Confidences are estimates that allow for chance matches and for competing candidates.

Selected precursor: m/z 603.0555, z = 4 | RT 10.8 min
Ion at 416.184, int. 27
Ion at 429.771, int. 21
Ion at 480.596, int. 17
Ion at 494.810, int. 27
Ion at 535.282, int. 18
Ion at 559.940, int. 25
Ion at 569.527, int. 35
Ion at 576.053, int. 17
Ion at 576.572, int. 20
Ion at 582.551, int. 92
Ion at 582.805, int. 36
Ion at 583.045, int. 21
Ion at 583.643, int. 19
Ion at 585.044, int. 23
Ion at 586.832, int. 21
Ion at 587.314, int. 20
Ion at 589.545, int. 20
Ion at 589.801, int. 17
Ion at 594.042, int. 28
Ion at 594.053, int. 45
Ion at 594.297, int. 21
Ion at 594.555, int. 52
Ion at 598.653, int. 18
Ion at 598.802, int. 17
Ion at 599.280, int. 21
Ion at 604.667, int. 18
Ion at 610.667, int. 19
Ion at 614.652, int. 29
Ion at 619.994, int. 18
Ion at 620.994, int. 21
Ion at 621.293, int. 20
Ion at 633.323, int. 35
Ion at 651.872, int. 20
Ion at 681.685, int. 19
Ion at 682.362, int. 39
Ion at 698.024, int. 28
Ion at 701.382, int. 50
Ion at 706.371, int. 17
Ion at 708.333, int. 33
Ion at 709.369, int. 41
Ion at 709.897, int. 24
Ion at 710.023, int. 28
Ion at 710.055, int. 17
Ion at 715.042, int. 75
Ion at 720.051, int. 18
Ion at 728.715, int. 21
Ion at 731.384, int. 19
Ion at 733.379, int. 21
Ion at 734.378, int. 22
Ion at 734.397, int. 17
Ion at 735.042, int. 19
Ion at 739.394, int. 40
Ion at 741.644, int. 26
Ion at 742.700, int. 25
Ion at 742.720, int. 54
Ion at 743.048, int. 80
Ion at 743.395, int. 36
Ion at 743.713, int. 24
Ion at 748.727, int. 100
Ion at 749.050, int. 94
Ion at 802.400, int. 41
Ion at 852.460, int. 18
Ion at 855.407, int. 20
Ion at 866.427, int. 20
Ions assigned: y6 = 708.333, b4 = 416.184, b17(3+) = 619.994, b20(3+) = 715.042, b21(3+) = 748.727, precursor-NH3(4+) = 598.802
ID: DKGDKKTITVSQDEGVRPSTTM[+15.9949] - 0.60

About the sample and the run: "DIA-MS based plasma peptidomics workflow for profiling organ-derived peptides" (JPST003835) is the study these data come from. Sample origin: Mus musculus. Data were acquired on peptides that had not been treated with a protease. The instrument was timsTOF HT.